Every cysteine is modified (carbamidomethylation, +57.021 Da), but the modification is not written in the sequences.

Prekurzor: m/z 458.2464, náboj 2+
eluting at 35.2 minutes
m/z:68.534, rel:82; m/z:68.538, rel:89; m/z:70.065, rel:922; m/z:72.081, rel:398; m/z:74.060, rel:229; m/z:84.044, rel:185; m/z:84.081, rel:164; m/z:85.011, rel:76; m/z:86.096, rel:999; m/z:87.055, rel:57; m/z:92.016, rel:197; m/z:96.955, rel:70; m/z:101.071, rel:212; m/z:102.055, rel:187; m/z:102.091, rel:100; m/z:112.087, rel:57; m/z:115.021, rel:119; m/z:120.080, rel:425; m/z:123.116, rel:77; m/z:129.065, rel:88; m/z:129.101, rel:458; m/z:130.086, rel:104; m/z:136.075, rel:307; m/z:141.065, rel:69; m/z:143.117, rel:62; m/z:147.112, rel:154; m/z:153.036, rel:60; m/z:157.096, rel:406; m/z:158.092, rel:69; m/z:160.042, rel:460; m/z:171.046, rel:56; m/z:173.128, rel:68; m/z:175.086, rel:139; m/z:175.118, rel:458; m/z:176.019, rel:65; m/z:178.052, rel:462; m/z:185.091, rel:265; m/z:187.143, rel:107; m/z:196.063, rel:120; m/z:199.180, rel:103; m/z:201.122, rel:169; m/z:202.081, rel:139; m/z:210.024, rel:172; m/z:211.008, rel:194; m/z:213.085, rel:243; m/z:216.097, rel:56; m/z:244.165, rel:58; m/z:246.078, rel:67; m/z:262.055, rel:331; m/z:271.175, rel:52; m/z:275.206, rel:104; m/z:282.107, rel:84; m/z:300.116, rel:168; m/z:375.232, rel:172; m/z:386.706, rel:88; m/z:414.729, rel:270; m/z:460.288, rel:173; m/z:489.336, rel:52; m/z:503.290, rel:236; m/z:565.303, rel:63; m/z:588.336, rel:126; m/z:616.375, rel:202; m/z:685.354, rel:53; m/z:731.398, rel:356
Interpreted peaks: 86.096 imm. L/I | 70.065 imm. P | 175.118 y1 | 157.096 a2 | 731.398 y6 | 414.729 y7^2+ | 185.091 b2 | 503.290 y4 | 101.071 imm. Q | 616.375 y5 | 84.044 imm. Q-NH3 | 375.232 y3 | 300.116 b3 | 282.107 b3-H2O | 158.092 y1-NH3 | 112.087 imm. R-NH3 | 271.175 y2-NH3
Sequences that fit:
  SPDLQSLR (99%)
Elemental formula: C38H66N12O14
Theoretical neutral mass: 914.4821 Da
Bonds covered: 6 of 7
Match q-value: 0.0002
Precursor neutral mass: 914.478 Da

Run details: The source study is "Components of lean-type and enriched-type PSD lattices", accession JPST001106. The peptides result from digestion with trypsin. For these measurements the instrument was Q Exactive and fragmentation was done by HCD.